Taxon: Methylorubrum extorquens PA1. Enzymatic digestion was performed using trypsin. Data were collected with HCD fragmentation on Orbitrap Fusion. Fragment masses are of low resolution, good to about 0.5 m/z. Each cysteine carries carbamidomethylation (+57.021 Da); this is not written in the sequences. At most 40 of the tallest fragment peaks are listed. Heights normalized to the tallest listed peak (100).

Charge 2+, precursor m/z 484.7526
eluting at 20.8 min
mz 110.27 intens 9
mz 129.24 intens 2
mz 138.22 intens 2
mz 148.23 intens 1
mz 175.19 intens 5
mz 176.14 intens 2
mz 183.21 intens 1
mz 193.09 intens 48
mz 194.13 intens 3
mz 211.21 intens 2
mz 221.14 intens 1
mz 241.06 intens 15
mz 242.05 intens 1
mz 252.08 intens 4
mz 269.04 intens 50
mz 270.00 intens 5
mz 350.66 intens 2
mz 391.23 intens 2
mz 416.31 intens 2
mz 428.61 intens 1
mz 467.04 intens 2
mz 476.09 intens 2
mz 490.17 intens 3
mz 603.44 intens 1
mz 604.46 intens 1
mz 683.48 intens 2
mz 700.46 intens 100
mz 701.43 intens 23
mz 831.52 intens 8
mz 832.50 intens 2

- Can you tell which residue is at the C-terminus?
  Arginine (R)

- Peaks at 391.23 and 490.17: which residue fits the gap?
  A gap of 98.94 fits valine (V), residue mass 99.07.

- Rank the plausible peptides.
  * HMPLVSER, probability 99%

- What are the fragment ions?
  y1 +R 175.19 | y3 +SE 391.23 | y4 +V 490.17 | y6 +PL 700.46 | y6++ 350.66 | y7 +M 831.52 | y7++ 416.31 | b2 +HM 269.04 | y6-NH3 683.48 | b2-NH3 252.08 | a2 241.06 | y6 13C 701.43 | y7 13C 832.50

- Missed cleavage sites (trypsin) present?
  None present.

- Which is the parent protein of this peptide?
  Uncharacterized protein (TK0001_3166, A0A2N9AR11), residues 25 to 32; the same sequence is also encoded elsewhere (other genes: 1).